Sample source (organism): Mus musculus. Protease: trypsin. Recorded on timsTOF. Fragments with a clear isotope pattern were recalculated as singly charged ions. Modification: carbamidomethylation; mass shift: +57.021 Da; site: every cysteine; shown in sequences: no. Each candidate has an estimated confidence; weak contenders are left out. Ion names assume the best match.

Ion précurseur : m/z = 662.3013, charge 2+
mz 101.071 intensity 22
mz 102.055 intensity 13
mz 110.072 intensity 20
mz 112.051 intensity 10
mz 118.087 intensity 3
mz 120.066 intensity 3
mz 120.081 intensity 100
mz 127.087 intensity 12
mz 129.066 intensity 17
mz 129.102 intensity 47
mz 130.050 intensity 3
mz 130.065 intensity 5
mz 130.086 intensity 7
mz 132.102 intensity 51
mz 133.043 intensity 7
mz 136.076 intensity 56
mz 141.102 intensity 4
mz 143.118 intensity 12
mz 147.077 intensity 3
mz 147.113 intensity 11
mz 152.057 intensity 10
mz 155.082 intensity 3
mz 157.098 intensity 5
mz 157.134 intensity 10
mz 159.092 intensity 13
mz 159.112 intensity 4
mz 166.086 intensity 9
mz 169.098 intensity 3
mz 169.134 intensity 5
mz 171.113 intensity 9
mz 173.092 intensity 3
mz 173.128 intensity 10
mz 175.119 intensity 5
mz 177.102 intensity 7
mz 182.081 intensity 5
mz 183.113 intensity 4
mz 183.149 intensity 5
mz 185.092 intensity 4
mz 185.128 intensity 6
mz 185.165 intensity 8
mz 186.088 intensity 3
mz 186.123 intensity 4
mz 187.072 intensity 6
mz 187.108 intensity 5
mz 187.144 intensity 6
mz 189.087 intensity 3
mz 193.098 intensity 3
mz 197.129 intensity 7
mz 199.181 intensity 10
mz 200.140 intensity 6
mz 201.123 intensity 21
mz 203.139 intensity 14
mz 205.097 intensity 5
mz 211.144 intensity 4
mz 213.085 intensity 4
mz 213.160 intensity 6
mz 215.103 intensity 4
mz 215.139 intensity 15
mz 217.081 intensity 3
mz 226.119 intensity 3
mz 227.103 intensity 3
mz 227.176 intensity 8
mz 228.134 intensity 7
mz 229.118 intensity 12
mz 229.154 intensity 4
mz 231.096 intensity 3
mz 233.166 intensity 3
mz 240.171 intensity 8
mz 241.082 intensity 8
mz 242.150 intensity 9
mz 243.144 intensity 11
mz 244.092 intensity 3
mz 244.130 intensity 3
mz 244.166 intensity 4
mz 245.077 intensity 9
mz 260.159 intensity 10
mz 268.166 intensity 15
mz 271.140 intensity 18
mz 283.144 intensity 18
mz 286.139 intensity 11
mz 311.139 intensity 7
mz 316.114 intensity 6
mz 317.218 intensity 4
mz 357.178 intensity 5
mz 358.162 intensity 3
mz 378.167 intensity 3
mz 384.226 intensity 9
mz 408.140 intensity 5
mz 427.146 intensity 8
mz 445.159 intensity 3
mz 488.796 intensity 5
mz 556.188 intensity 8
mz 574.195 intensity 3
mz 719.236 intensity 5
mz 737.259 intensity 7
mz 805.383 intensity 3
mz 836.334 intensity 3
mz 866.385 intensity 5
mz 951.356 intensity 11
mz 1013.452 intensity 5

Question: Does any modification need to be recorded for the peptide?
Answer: No modification to report.

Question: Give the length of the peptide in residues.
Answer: Number of residues: 12.

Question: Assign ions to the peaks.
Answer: y1 132.102, y2 203.139, y3 260.159, b4 445.159, b5 574.195, b6 737.259, b7 836.334, b8 951.356, y2-H2O 185.128, y3-H2O 242.150, b2-H2O 241.082, b4-H2O 427.146, b5-H2O 556.188, a1 102.055, a2 231.096, internal DIG 286.139, internal EAD 316.114, internal DIGA 357.178, internal YVD 378.167, internal DEY 408.140, imm(Y) 136.076

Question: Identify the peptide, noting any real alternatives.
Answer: {"EEADEYVDIGAL": 0.99}

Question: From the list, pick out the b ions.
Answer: b4, b5, b6, b7 and b8.

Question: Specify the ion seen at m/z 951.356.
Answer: At m/z 951.356 the ion is b8, which denotes the first 8 residues (EEADEYVD), charge 1+.

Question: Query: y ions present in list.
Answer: y1, y2 and y3.

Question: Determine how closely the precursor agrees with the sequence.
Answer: Since the calculated m/z is 662.3012, the error works out to +0.2 ppm.